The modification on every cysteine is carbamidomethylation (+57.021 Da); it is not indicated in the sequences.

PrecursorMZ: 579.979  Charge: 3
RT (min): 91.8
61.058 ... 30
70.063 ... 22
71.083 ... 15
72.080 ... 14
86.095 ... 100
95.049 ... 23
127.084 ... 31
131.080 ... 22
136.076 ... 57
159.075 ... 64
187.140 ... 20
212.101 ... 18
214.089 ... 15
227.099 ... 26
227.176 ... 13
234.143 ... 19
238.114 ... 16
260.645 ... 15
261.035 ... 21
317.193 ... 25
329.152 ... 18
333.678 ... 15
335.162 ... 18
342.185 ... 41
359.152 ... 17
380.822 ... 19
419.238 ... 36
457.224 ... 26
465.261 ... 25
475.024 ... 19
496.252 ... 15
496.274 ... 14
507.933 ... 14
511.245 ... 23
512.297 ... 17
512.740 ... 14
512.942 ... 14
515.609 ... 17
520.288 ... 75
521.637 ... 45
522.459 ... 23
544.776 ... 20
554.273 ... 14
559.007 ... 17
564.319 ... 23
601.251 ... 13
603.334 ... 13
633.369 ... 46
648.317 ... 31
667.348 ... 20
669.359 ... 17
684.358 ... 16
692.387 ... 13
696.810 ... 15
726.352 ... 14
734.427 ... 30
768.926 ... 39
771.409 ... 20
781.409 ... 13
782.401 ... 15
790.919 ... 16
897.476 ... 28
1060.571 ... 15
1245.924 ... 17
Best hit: ASPETIAK[Carbamyl]YTLTMLR
Est. probability: 80%
Competing matches: [Carbamyl]-ASPETIAKYTLTMLR (5%)
Localization is not certain.
Neutral mass: 1736.915 Da
Labelled peaks for the leading candidate: {"Imm-P": 70.063, "Imm-L/I": 86.095, "a2": 131.080, "Imm-Y": 136.076, "b2": 159.075, "b3-18": 238.114, "y4(2+)": 260.645, "y5(2+)": 317.193, "y3": 419.238, "y4": 520.288, "b10-17(2+)": 544.776, "y5": 633.369, "y6": 734.427, "y13-18(2+)": 781.409, "b14(2+)": 782.401, "y7": 897.476}

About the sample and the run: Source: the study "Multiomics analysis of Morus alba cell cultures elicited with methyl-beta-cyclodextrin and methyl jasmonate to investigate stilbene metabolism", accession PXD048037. Sample organism: Morus alba. Recorded for this sample: material: suspension culture cells; extract: total protein, phenol extraction, tryptic digest. The protease here was trypsin. MS2 spectra: CID, acquired on 6550 iFunnel Q-TOF LC/MS.